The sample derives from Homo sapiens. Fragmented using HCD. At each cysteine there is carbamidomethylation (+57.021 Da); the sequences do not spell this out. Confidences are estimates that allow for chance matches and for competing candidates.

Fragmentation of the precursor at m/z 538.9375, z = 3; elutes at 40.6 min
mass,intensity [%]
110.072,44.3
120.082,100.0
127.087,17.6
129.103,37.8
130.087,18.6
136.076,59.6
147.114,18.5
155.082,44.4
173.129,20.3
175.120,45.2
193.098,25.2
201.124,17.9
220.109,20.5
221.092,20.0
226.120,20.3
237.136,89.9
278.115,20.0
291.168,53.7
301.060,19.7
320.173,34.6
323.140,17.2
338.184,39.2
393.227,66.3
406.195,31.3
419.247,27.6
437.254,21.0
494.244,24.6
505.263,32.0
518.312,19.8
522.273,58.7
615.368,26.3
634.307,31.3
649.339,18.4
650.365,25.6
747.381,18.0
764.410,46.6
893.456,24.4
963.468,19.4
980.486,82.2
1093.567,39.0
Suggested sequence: PGYGFLSENKEFAR
Posterior probability: 0.99
PTMs: none | Monoisotopic mass: 1613.7838 Da | Precursor mass error: +4.2 ppm | Matched intensity: 54% | Backbone bonds with an ion: 10 of 13 | Protein: Propionyl-CoA carboxylase alpha chain, mitochondrial (PCCA, P05165) | Position in protein: 141-154 | Taxon: Homo sapiens
Peak identities: 120.082 = imm(F), 980.486 = y8, 393.227 = y3, 136.076 = imm(Y), 522.273 = y4, 764.410 = y6, 175.120 = y1, 155.082 = b2, 1093.567 = y9, 650.365 = y5, 193.098 = int. GY-CO, 893.456 = y7, 173.129 = int. LS-CO, 221.092 = int. GY, 278.115 = int. GYG, 649.339 = y11^2, 747.381 = y6-NH3, 201.124 = int. LS, 127.087 = a2